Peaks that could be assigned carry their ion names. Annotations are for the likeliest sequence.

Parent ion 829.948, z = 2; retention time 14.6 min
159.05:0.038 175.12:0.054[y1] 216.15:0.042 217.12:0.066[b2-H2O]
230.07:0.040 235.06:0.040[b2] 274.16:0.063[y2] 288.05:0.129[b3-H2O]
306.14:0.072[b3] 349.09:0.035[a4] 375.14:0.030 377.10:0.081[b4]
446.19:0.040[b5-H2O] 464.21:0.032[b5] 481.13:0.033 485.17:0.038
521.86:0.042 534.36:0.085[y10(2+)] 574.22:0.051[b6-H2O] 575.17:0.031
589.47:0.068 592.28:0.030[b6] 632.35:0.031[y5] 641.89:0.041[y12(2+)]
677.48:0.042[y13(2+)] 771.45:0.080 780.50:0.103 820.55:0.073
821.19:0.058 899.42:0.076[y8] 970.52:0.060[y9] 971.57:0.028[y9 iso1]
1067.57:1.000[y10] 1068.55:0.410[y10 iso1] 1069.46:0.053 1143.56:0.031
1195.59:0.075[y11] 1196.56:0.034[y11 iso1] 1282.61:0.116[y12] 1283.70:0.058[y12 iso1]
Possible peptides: {"FSAASQPAAPVTKEVR": "high"}
Modifications: none
Molecular formula: C73H119N21O23
Intensity explained: 78%
Bond coverage: 10 of 15
Measured neutral mass: 1657.881 Da
Residues the ladder does not order: F1-S2, A9-V11, T12-E14

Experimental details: Cleavage enzyme: trypsin. MS/MS on Orbitrap Fusion, fragmentation by HCD. Expect fragment mass errors of up to 0.5 m/z.